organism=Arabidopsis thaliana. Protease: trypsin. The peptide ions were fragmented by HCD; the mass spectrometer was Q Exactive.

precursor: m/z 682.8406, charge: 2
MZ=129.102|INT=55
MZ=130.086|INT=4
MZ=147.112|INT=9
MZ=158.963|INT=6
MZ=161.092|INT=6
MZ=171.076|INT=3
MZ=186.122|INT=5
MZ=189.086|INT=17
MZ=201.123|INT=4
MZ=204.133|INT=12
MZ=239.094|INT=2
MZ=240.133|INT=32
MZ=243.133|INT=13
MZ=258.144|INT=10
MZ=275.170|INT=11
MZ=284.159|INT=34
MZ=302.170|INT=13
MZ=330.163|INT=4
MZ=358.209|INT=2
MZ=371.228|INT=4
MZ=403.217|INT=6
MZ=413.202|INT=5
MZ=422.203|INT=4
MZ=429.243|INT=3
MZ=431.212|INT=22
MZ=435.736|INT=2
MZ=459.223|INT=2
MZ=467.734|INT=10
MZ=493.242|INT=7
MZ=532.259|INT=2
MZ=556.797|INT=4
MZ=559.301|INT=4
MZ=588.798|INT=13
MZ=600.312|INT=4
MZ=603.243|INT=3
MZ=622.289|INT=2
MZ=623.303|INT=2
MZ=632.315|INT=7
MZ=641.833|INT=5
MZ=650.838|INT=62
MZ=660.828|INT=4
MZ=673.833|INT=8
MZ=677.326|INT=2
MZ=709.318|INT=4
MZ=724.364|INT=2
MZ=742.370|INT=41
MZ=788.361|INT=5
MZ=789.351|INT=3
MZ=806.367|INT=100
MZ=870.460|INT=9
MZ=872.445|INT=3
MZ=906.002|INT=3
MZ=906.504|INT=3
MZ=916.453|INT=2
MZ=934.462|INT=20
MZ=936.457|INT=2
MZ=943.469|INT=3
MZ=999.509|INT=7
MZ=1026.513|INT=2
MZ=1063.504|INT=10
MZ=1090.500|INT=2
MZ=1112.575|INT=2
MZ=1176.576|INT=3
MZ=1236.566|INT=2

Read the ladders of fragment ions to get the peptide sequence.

At charge 2+, a precursor m/z of 682.8406 gives a neutral mass of 1363.667 Da.

From a start of water plus a proton (19.018), the y ions read from the C-terminal end:
y1 147.112: +128.094 = K
y2 204.133: +57.021 = G
y3 275.170: +71.037 = A
y4 422.203: +147.033 = M(+15.99)
y5 493.242: +71.039 = A
y6 622.289: +129.047 = E
y7 709.318: +87.029 = S
y8 806.367: +97.049 = P
y9 934.462: +128.095 = K
y10 1063.504: +129.042 = E
Whole peptide (MH+) minus the last y ion: 301.17 = a gap, left open

The b ladder begins at 1.007 (a proton) and is read from the N-terminus:
b2 189.086: +188.079 = tentatively G + M, or S + T, order unknown
b3 302.170: +113.084 = L/I
b4 431.212: +129.042 = E
b5 559.301: +128.089 = K
b? 943.469: +384.168 = a gap, left open
b? 1090.500: +147.031 = M(+15.99)
MH+ - H2O - last b ion: 256.16 = tentatively K + Q, order unknown

That gives <gap 188.079>LEKPSEAM[Oxidation]AGK; these steps do not settle the rest. Read L as L or I.

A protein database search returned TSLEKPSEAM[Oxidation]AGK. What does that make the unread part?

188.079 Da is TS, whose residues add up to 188.080.
Peptide mass: 1363.665 Da (calculated).

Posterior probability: 0.99
Annotated peaks: {"147.112": "y1", "204.133": "y2", "275.170": "y3", "422.203": "y4", "493.242": "y5", "622.289": "y6", "709.318": "y7", "806.367": "y8", "934.462": "y9", "467.734": "y9^2+", "1063.504": "y10", "532.259": "y10^2+", "588.798": "y11^2+", "632.315": "y12^2+", "189.086": "b2", "302.170": "b3", "431.212": "b4", "559.301": "b5", "943.469": "b9", "1090.500": "b10", "129.102": "y1-18", "130.086": "y1-17", "186.122": "y2-18", "258.144": "y3-17", "358.209": "y4-64", "429.243": "y5-64", "742.370": "y8-64", "788.361": "y8-18", "870.460": "y9-64", "916.453": "y9-18", "435.736": "y9-64^2+", "459.223": "y9-17^2+", "999.509": "y10-64", "556.797": "y11-64^2+", "600.312": "y12-64^2+", "623.303": "y12-18^2+", "171.076": "b2-18", "284.159": "b3-18", "413.202": "b4-18", "161.092": "a2", "403.217": "a4", "650.838": "precursor-64^2+", "673.833": "precursor-18^2+", "201.123": "int SL", "243.133": "int LE", "330.163": "int SLE", "371.228": "int LEK", "603.243": "int PSEAM[Oxidation]A"}